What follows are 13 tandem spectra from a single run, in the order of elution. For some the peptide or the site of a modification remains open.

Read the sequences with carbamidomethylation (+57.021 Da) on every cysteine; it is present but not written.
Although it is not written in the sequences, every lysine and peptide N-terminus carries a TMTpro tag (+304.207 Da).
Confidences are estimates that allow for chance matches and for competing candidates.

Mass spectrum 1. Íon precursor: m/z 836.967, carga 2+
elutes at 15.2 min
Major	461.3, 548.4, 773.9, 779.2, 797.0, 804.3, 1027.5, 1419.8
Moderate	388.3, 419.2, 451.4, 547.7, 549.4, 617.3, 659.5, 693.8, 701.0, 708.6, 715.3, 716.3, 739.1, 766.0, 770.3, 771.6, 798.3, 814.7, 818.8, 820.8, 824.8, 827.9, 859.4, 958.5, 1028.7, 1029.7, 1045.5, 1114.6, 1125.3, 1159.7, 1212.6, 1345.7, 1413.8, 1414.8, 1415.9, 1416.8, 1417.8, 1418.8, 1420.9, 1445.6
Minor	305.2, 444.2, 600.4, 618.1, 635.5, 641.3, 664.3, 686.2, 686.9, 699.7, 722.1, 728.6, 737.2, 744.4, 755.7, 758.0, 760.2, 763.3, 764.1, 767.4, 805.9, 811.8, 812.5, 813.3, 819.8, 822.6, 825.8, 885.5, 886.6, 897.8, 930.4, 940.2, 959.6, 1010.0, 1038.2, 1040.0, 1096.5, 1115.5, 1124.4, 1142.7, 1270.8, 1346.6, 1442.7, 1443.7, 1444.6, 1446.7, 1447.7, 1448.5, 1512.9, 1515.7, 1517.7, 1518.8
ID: RPTEAVS[+79.9663]PK (99%)
Fragment ions:
451.4 → y_1
548.4 → y_2
715.3 → y_3
885.5 → y_5
1212.6 → y_8
461.3 → b_1
659.5 → b_3
859.4 → b_5
958.5 → b_6
617.3 → y_3-98
1114.6 → y_8-98
641.3 → b_3-18
1027.5 → b_7-98
827.9 → precursor-18^2
549.4 → y_2 13C
959.6 → b_6 13C
1028.7 → b_7-98 13C
1115.5 → y_8-98 13C

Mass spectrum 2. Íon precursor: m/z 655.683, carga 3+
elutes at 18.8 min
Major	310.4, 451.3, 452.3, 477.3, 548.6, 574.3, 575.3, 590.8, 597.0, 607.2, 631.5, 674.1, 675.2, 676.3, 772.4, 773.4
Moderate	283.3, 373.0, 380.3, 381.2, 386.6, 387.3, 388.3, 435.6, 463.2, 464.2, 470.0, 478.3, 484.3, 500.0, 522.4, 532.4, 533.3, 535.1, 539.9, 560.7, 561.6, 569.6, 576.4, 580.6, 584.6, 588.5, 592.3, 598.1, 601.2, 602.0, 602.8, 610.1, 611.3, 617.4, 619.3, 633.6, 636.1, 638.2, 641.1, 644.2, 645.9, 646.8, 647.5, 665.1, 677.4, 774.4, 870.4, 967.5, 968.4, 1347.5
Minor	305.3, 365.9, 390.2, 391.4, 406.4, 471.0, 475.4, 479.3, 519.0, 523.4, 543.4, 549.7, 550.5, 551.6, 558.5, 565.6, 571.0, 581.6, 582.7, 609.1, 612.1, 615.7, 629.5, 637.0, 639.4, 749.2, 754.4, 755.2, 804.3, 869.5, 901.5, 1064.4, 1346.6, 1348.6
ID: TEGT[+79.9663]PPPPGQPAK (55%); alternatively T[+79.9663]EGTPPPPGQPAK (40%)
Fragment ions for the first candidate:
451.3 → y_1
522.4 → y_2
619.3 → y_3
310.4 → y_3^2
901.5 → y_6
500.0 → y_7^2
548.6 → y_8^2
597.0 → y_9^2
406.4 → b_1
592.3 → b_3
870.4 → b_5
967.5 → b_6
1064.4 → b_7
610.1 → b_9^2
1346.6 → b_10
674.1 → b_10^2
574.3 → b_3-18
772.4 → b_5-98
869.5 → b_6-98
532.4 → b_8-98^2
560.7 → b_9-98^2
435.6 → b_6-98^2 or b_5^2
452.3 → y_1 13C
523.4 → y_2 13C
968.4 → b_6 13C

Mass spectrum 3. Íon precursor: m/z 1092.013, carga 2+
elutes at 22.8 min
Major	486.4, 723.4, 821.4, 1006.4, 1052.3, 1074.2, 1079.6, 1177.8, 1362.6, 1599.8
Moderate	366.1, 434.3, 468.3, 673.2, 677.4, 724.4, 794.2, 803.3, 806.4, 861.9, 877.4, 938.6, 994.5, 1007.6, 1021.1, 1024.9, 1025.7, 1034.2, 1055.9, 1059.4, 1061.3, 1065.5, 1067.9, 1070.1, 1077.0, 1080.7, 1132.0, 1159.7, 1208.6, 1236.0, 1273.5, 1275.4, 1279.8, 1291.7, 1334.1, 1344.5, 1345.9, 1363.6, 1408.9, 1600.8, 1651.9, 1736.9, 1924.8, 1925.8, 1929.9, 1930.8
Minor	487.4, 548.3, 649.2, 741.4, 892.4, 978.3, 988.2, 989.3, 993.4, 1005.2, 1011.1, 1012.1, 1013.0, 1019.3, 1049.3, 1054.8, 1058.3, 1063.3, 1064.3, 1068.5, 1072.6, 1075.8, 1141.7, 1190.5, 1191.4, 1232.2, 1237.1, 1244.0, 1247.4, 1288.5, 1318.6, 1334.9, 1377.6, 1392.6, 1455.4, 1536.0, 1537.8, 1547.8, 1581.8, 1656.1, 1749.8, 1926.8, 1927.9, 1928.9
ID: ENEEAEPSTAPGT[+79.9663]PTLR (95%)
Fragment ions:
486.4 → y_4
821.4 → y_7
892.4 → y_8
993.4 → y_9
1177.8 → y_11
1377.6 → y_13
1749.8 → y_16
434.3 → b_1
548.3 → b_2
677.4 → b_3
806.4 → b_4
877.4 → b_5
1006.4 → b_6
1190.5 → b_8
1291.7 → b_9
1362.6 → b_10
468.3 → y_4-18
723.4 → y_7-98
1079.6 → y_11-98
1159.7 → y_11-18
1208.6 → y_12-98
1279.8 → y_13-98
1408.9 → y_14-98
1537.8 → y_15-98
1651.9 → y_16-98
1273.5 → b_9-18
1344.5 → b_10-18
1599.8 → b_13-98
487.4 → y_4 13C
1007.6 → b_6 13C
1191.4 → b_8 13C
1363.6 → b_10 13C
1600.8 → b_13-98 13C

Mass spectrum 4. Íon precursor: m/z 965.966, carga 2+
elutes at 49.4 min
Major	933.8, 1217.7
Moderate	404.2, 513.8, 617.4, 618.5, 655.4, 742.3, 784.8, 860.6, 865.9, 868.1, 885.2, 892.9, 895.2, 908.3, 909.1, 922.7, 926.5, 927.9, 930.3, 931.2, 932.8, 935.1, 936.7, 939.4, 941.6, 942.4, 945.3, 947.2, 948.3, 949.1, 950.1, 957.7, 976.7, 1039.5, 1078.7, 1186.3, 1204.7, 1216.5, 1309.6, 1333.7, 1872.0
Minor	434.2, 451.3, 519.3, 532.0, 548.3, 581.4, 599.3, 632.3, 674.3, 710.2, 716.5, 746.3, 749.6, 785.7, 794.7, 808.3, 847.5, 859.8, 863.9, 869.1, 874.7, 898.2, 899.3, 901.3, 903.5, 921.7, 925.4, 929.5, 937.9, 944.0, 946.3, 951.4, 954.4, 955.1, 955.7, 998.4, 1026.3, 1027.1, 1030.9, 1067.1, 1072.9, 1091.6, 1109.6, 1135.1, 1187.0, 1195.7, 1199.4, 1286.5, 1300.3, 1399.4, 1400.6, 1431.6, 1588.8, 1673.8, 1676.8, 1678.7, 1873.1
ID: ENS[+79.9663]PFINNVEVER (90%)
Fragment ions:
1216.5 → y_10
434.2 → b_1
548.3 → b_2
954.4 → y_8-18
617.4 → b_3-98
941.6 → b_5-18
942.4 → b_5-17
618.5 → b_3-98 13C

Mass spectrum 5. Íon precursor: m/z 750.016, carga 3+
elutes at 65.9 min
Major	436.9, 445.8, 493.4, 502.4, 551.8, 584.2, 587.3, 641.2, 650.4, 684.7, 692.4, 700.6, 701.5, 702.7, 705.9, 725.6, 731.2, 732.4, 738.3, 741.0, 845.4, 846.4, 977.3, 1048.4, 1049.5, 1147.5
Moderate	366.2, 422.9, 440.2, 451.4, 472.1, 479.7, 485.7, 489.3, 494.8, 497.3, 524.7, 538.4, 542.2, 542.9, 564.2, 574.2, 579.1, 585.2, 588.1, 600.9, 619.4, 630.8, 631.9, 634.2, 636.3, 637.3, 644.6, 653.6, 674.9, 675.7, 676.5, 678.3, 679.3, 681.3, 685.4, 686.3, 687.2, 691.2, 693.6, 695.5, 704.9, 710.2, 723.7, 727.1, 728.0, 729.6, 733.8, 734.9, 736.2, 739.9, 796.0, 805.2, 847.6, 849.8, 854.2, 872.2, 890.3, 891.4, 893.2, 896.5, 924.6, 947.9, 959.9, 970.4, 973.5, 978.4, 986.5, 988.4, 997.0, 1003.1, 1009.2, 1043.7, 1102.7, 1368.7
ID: S[+79.9663]VSDNTLVAMDFSGHAGR (65%); alternatively SVS[+79.9663]DNTLVAMDFSGHAGR (30%)
Fragment ions for the first candidate:
440.2 → y_4
497.3 → y_5
584.2 → y_6
731.2 → y_7
366.2 → y_7^2
846.4 → y_8
977.3 → y_9
489.3 → y_9^2
1048.4 → y_10
524.7 → y_10^2
1147.5 → y_11
574.2 → y_11^2
630.8 → y_12^2
681.3 → y_13^2
738.3 → y_14^2
796.0 → y_15^2
472.1 → b_1
988.4 → b_6
636.3 → b_9^2
973.5 → b_15^2
1009.2 → b_16^2
924.6 → b_15-98^2
959.9 → b_16-98^2
585.2 → y_6 13C
847.6 → y_8 13C
978.4 → y_9 13C
1049.5 → y_10 13C

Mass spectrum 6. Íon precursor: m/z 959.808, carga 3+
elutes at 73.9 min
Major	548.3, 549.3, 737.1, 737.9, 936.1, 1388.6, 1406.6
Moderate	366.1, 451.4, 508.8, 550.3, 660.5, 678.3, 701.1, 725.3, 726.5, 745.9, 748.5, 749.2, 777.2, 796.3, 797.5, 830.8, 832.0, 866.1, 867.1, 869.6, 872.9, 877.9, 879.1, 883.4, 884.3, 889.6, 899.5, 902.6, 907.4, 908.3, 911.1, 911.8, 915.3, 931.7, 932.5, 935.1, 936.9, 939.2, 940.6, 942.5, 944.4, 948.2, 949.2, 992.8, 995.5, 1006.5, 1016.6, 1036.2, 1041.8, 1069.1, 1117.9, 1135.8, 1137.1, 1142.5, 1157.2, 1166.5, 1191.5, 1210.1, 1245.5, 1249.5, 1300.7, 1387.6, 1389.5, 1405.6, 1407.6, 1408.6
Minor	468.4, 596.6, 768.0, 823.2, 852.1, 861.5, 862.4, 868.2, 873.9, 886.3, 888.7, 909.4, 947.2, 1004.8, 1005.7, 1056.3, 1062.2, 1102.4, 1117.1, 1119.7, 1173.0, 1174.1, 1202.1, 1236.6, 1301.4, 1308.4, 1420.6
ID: MS[+79.9663]LTESGESVPQIQEEAEPK (50%); alternatively MSLT[+79.9663]ESGESVPQIQEEAEPK (35%)
Fragment ions for the first candidate:
451.4 → y_1
548.3 → y_2
748.5 → y_4
1006.5 → y_6
737.1 → y_10^2
1405.6 → b_10
936.1 → b_14^2
1387.6 → b_10-18
549.3 → y_2 13C

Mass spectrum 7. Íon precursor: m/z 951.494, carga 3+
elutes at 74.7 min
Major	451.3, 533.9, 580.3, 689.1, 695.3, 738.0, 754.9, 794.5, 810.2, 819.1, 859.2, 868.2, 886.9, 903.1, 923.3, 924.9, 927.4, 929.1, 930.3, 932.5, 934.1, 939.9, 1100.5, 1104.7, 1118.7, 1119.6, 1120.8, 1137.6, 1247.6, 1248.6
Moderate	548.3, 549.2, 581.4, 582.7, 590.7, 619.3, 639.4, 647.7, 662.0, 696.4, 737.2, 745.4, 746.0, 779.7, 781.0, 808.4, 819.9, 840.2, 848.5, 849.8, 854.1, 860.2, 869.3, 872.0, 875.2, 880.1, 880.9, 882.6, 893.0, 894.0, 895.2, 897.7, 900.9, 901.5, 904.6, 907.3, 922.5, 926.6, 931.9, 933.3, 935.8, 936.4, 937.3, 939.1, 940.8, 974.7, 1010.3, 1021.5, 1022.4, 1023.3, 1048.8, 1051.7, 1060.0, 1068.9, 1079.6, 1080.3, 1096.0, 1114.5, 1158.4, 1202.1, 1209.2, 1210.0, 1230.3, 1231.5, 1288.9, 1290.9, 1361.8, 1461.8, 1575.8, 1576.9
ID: S[+79.9663]SSAPNVHINTIEPVNIDEK (35%); alternatively SSS[+79.9663]APNVHINTIEPVNIDEK (30%); alternatively SS[+79.9663]SAPNVHINTIEPVNIDEK (30%)
Fragment ions for the first candidate:
451.3 → y_1
580.3 → y_2
695.3 → y_3
808.4 → y_4
922.5 → y_5
1021.5 → y_6
1118.7 → y_7
1247.6 → y_8
1461.8 → y_10
1575.8 → y_11
1068.9 → y_16^2
639.4 → b_9^2
868.2 → b_13^2
1023.3 → b_16^2
1079.6 → b_17^2
548.3 → b_3-98
619.3 → b_4-98
533.9 → b_8-98^2
819.1 → b_13-98^2
794.5 → y_19^3 or b_12-18^2
1119.6 → y_7 13C

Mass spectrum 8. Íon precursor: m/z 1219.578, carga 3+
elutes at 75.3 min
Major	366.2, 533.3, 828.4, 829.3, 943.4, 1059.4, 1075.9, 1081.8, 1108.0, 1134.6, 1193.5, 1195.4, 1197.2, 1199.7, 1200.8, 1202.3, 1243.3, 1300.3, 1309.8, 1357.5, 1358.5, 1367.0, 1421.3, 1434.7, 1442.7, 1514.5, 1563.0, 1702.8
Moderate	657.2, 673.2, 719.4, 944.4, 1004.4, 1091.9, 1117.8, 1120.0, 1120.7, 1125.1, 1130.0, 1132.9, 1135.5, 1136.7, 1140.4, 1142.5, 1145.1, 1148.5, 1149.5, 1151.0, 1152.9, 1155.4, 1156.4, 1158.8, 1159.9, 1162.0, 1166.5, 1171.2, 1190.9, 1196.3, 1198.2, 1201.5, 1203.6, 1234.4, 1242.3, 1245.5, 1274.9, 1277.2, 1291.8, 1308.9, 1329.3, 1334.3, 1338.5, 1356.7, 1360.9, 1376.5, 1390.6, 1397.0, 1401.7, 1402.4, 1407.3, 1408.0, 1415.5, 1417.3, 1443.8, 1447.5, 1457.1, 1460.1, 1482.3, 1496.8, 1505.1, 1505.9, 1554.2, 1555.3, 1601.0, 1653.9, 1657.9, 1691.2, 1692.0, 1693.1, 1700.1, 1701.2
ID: LDGET[+79.9663]ASDSESRAETAPLPTSVDDTPEVLNR (35%); alternatively LDGETAS[+79.9663]DSESRAETAPLPTSVDDTPEVLNR (35%); alternatively LDGETASDSESRAET[+79.9663]APLPTSVDDTPEVLNR (10%); alternatively LDGETASDS[+79.9663]ESRAETAPLPTSVDDTPEVLNR (5%)
Fragment ions for the first candidate:
828.4 → y_7
943.4 → y_8
1442.7 → y_13
1134.6 → y_21^2
1563.0 → y_29^2
533.3 → b_2
719.4 → b_4
1108.0 → b_18^2
1357.5 → b_23^2
1415.5 → b_24^2
1514.5 → b_26^2
1155.4 → b_8-18
1059.4 → b_18-98^2
1201.5 → b_21-98^2
1308.9 → b_23-98^2
1300.3 → y_24^2 or b_22^2
829.3 → y_7 13C
944.4 → y_8 13C
1443.8 → y_13 13C

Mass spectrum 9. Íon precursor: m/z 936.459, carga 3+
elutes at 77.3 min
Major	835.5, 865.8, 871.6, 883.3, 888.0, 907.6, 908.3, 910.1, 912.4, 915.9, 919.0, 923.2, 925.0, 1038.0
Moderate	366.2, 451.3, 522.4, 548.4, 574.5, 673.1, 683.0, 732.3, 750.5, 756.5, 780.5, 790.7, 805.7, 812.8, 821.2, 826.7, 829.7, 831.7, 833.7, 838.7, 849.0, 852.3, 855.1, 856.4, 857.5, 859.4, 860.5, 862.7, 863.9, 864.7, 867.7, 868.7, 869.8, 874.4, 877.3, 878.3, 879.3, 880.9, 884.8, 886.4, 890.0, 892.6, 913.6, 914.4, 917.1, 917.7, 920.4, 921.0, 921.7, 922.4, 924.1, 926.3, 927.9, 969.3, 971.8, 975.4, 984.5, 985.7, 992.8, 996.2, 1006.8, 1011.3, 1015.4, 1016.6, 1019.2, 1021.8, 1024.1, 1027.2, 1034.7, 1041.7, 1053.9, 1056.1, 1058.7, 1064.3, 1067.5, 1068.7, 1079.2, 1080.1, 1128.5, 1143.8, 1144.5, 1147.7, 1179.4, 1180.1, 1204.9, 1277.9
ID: FACLSPGYYSPDYGIPS[+79.9663]PK (30%); alternatively FACLSPGYYS[+79.9663]PDYGIPSPK (25%); alternatively FACLS[+79.9663]PGYYSPDYGIPSPK (20%); alternatively FACLSPGYY[+79.9663]SPDYGIPSPK (5%)
Fragment ions for the first candidate:
451.3 → y_1
548.4 → y_2
1006.8 → y_15^2
865.8 → y_13-98^2

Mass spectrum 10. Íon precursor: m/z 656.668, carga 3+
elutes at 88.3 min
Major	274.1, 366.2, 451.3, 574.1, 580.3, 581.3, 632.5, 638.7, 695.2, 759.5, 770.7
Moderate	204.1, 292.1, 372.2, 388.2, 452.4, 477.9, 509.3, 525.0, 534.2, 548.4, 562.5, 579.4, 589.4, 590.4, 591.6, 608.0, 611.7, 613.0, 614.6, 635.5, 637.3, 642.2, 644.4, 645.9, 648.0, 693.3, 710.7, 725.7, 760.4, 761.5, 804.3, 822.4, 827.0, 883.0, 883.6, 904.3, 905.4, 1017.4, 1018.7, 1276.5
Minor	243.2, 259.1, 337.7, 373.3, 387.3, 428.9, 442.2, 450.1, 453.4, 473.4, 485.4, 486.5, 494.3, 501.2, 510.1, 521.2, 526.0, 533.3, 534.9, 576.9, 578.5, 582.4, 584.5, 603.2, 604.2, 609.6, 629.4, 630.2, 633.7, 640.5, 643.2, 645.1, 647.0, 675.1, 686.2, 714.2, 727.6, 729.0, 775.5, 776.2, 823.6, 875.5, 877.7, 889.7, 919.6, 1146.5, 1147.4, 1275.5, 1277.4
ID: S[+79.9663]MTAELEELEK (85%); alternatively SMT[+79.9663]AELEELEK (15%)
Fragment ions for the first candidate:
451.3 → y_1
580.3 → y_2
693.3 → y_3
822.4 → y_4
632.5 → y_8^2
603.2 → b_2
904.3 → b_5
1017.4 → b_6
509.3 → b_6^2
1146.5 → b_7
574.1 → b_7^2
1275.5 → b_8
638.7 → b_8^2
695.2 → b_9^2
759.5 → b_10^2
525.0 → b_7-98^2
589.4 → b_8-98^2
645.9 → b_9-98^2
710.7 → b_10-98^2
452.4 → y_1 13C
581.3 → y_2 13C
823.6 → y_4 13C
905.4 → b_5 13C

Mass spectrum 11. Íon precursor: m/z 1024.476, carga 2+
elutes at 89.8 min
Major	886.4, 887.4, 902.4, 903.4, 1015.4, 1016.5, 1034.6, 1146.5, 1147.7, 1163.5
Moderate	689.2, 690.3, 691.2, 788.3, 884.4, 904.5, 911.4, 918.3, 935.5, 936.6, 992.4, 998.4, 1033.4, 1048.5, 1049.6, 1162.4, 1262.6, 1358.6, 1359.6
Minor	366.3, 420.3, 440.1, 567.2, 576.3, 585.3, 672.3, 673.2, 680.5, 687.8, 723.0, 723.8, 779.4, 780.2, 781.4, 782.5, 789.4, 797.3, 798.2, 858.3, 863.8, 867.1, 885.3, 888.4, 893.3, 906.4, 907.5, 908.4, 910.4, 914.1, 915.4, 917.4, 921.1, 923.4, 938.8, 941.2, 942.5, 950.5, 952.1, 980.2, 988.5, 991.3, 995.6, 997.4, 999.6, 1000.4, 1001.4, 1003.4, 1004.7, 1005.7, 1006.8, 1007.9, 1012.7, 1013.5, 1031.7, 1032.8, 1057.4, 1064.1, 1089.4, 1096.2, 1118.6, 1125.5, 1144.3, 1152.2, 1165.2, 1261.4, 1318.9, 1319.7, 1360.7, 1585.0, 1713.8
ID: DSS[+79.9663]LVFLPDPQETES (55%); alternatively DS[+79.9663]SLVFLPDPQETES (45%)
Fragment ions for the first candidate:
690.3 → y_6
902.4 → y_8
1162.4 → y_10
420.3 → b_1
886.4 → b_5
1033.4 → b_6
1146.5 → b_7
1358.6 → b_9
672.3 → y_6-18
673.2 → y_6-17
884.4 → y_8-18
997.4 → y_9-18
998.4 → y_9-17
576.3 → b_3-98
689.2 → b_4-98
935.5 → b_6-98
1048.5 → b_7-98
858.3 → a_5
887.4 → b_5 13C
936.6 → b_6-98 13C

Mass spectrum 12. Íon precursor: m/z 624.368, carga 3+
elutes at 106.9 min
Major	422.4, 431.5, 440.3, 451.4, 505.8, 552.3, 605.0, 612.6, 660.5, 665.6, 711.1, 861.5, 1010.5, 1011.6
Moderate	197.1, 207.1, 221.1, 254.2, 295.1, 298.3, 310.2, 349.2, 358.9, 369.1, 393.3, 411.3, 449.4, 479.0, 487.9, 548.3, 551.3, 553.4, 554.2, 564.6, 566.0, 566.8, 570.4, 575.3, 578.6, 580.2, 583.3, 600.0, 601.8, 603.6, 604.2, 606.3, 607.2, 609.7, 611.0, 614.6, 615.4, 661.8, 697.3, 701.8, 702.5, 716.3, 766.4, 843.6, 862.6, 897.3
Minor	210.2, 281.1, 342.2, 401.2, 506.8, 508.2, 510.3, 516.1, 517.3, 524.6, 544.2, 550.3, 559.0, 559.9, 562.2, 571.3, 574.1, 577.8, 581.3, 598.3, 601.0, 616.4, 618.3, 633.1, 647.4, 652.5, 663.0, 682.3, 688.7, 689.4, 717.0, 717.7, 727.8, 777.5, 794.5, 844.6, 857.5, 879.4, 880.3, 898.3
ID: S[+79.9663]PGASLLPVLTK (95%)
Fragment ions:
451.4 → y_1
552.3 → y_2
665.6 → y_3
861.5 → y_5
431.5 → y_5^2
487.9 → y_6^2
697.3 → b_4
897.3 → b_6
449.4 → b_6^2
1010.5 → b_7
505.8 → b_7^2
604.2 → b_9^2
660.5 → b_10^2
711.1 → b_11^2
843.6 → y_5-18
614.6 → y_9-18^2
440.3 → b_6-18^2
661.8 → b_11-98^2
598.3 → a_3
553.4 → y_2 13C
862.6 → y_5 13C
898.3 → b_6 13C
1011.6 → b_7 13C

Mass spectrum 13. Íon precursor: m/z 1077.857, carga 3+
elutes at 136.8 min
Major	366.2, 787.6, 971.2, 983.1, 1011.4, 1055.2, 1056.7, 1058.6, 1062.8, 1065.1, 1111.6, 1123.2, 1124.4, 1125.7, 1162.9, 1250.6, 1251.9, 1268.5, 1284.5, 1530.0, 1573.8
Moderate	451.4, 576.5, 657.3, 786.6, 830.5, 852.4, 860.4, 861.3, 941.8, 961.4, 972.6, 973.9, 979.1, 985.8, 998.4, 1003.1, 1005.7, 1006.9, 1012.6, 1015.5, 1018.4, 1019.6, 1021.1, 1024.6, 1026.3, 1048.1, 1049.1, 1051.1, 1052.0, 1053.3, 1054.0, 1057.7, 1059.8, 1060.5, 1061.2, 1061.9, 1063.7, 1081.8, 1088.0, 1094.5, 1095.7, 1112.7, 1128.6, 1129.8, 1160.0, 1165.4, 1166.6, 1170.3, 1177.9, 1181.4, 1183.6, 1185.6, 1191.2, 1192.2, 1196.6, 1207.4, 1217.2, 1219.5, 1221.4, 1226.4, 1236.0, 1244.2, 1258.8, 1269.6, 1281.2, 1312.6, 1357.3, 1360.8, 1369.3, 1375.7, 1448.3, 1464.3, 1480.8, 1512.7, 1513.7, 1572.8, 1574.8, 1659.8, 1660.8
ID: SQS[+79.9663]NPILGSPFFPYFANQDSYAAAVR (70%); alternatively S[+79.9663]QSNPILGSPFFPYFANQDSYAAAVR (15%)
Fragment ions for the first candidate:
852.4 → y_8
1094.5 → y_10
1165.4 → y_11
1312.6 → y_12
1572.8 → y_14
860.4 → y_15^2
1026.3 → y_18^2
1011.4 → b_6
1124.4 → b_7
1181.4 → b_8
1268.5 → b_9
1512.7 → b_11
1659.8 → b_12
1250.6 → b_9-18
1012.6 → b_6 13C
1269.6 → b_9 13C
1660.8 → b_12 13C

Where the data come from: This sample is of Mus musculus origin. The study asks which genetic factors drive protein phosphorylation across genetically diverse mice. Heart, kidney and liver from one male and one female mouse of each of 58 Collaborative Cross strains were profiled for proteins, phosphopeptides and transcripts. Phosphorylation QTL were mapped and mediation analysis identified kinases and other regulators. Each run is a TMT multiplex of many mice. Sample conditions: strain: Collaborative Cross strains (mixed in multiplex); material: kidney; treatment: fasted 6 hours; extract: Fe-NTA phosphopeptide enrichment; multiplexed samples: male and female mice of 58 Collaborative Cross strains plus pooled reference. The peptides come from proteins digested with trypsin. The method of fragmentation was CID. MS2 resolution: low (0.5 m/z tolerance).